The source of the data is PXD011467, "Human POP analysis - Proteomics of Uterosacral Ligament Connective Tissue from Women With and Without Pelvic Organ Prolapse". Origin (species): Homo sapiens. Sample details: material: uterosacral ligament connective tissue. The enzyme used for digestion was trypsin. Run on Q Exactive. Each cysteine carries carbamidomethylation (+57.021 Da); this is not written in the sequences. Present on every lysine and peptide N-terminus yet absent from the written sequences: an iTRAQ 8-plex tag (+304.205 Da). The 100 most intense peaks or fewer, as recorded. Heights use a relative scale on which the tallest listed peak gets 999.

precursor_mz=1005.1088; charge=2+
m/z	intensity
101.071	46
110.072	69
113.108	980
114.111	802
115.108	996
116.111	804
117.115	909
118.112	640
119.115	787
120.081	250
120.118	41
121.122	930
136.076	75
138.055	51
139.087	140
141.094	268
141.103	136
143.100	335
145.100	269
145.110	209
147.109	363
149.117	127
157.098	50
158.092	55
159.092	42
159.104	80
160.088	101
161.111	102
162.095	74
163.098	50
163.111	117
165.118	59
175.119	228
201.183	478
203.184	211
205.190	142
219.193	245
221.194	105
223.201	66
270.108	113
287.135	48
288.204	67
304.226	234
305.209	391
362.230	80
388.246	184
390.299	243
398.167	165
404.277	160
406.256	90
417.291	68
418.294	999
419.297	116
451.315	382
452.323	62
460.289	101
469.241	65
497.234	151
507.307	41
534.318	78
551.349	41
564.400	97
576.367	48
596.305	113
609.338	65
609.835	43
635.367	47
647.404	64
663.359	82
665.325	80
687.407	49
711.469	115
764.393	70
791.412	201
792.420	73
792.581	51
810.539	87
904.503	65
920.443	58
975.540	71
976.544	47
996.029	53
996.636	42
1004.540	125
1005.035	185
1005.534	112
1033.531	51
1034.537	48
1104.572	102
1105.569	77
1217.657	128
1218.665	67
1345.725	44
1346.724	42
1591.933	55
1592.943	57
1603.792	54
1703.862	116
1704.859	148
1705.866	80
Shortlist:
  IPGDQVVSVVFIK (prob. 0.99)
Calculated monoisotopic mass: 2008.2182 Da | Intensity explained: 52% | Bonds covered: 7 of 12 | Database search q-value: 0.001 | Protein: Basement membrane-specific heparan sulfate proteoglycan core protein (HSPG2, P98160) | Taxon: Homo sapiens | Residues the ladder does not order: P2-D4, Q5-V7, S8-V9
Interpreted peaks: {"451.315": "y1", "564.400": "y2", "711.469": "y3", "810.539": "y4", "996.636": "y6", "1591.933": "y12", "418.294": "b1", "687.407": "b4", "390.299": "a1", "101.071": "Imm-Q", "305.209": "tag ion", "113.108": "reporter ion", "114.111": "reporter ion", "115.108": "reporter ion", "116.111": "reporter ion", "117.115": "reporter ion", "118.112": "reporter ion", "119.115": "reporter ion", "120.118": "reporter ion", "121.122": "reporter ion", "419.297": "b1 isotope", "452.323": "y1 isotope", "1592.943": "y12 isotope"}
Apparently also in the isolation window: TQEQLALEMAELTAR/2 at m/z 1004.54, with y1 175.119, y4 460.289, b2 534.318, b3 663.359, b4 791.412, b5 904.503, y8 920.443, b6 975.540, y9 1033.531, y10 1104.572, b8 1217.657